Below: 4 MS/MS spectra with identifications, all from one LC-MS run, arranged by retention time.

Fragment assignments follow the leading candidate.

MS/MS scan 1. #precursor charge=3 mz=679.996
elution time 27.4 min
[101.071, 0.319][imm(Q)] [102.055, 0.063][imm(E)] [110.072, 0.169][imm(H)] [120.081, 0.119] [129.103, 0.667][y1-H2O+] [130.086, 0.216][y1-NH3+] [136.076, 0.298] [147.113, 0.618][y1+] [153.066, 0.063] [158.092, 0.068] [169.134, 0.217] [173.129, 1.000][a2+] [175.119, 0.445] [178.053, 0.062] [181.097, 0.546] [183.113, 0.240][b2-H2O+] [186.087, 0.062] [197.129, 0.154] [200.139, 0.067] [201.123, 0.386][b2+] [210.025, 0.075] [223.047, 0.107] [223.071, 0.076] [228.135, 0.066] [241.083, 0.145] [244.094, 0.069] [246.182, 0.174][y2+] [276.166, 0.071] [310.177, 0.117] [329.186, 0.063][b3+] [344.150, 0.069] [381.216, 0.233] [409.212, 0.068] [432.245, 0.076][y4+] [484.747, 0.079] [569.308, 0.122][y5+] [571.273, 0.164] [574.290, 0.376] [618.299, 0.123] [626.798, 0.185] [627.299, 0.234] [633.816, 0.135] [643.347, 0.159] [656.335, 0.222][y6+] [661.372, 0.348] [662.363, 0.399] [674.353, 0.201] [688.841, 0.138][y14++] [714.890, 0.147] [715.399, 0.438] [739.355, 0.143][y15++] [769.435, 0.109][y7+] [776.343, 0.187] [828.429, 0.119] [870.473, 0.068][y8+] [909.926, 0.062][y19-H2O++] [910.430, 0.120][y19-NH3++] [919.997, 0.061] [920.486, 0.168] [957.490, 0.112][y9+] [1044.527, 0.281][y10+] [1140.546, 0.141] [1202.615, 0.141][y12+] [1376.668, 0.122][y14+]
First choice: SIQGSSTSSSASSTLSHGEVK selected as M+1
Certainty: strong, 90%
Alternatives: none close

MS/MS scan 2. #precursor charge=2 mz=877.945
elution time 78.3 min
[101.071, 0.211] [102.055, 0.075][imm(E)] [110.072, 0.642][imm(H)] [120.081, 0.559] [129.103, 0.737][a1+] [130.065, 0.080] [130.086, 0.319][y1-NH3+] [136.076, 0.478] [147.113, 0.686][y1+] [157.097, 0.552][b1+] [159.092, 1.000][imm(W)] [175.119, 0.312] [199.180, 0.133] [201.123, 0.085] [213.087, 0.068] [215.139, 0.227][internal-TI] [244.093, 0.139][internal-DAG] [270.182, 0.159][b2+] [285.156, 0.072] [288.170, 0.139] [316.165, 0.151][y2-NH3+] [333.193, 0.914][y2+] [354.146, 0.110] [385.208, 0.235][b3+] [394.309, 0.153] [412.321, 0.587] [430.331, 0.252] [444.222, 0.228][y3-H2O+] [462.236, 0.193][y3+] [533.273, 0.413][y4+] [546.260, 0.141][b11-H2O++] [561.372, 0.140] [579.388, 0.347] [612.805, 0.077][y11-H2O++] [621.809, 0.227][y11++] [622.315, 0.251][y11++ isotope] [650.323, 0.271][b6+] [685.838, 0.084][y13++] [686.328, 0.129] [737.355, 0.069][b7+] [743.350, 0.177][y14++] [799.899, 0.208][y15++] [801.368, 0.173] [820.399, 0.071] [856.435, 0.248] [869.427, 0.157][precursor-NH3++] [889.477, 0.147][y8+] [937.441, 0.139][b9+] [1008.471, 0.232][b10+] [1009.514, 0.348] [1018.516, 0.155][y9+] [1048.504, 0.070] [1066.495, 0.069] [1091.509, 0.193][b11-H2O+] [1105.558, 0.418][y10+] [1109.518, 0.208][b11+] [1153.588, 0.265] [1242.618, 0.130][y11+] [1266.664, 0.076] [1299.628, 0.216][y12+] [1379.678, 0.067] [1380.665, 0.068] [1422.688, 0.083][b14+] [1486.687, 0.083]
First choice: [+43.0058]-LIDAGHSEAATIAEWK
Certainty: strong, 90%
Alternatives: none close

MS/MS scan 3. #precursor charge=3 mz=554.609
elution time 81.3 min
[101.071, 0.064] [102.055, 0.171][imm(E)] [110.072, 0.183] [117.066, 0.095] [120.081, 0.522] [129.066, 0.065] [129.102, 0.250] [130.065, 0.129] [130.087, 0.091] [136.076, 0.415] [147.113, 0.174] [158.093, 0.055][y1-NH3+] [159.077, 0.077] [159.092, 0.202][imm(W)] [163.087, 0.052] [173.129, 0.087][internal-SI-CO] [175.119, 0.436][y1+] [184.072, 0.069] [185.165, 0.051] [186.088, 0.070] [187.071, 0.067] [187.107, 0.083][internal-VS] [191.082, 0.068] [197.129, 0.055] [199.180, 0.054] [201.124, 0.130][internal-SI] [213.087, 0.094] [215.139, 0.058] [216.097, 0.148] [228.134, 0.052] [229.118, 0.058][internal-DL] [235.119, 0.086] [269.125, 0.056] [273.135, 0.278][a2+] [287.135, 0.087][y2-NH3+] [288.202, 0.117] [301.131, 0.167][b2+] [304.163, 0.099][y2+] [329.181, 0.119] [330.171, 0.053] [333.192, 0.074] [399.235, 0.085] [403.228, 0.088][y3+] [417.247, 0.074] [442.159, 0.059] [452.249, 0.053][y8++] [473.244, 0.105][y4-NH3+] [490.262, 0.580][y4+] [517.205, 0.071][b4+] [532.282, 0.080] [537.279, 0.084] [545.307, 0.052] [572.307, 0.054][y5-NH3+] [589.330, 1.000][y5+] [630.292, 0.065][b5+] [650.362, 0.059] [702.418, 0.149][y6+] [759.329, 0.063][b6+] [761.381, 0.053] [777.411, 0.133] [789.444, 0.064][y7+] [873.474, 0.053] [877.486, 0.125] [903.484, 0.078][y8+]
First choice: NWTDLENSIVSVER
Certainty: very strong, 99%
Alternatives: none close

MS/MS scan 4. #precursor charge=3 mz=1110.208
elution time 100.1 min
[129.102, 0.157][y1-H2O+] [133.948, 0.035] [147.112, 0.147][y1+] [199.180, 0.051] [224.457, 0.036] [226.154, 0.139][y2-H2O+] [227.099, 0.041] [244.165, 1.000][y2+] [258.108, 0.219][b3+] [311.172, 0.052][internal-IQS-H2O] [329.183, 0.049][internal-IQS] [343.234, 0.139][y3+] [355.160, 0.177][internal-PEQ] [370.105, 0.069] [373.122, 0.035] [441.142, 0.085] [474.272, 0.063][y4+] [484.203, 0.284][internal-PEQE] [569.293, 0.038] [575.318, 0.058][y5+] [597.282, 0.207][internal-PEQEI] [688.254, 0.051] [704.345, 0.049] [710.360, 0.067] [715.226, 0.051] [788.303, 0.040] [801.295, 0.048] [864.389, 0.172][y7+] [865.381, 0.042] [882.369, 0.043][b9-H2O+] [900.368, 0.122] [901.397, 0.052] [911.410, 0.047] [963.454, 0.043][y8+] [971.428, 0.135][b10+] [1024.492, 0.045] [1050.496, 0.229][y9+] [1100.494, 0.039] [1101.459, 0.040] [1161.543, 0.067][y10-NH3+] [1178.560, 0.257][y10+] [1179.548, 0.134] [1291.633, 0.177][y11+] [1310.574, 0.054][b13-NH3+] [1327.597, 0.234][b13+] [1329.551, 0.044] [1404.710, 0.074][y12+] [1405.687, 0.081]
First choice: GEAVDEGEIAENLPEQEILIQSVC[+57.0215]ETMVPK selected as M+1
Certainty: strong, 90%
Alternatives: none close

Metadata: The sample material stems from Homo sapiens. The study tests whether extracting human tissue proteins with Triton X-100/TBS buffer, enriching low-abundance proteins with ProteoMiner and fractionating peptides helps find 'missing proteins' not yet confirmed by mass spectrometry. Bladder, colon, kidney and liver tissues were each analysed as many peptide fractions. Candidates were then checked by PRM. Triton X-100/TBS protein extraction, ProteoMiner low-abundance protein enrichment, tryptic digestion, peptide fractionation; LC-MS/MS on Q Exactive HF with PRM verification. Conditions of this sample: material: liver tissue; method: LC-MS/MS, Q Exactive HF. Proteins were cut into peptides with trypsin. The fragments were produced by HCD.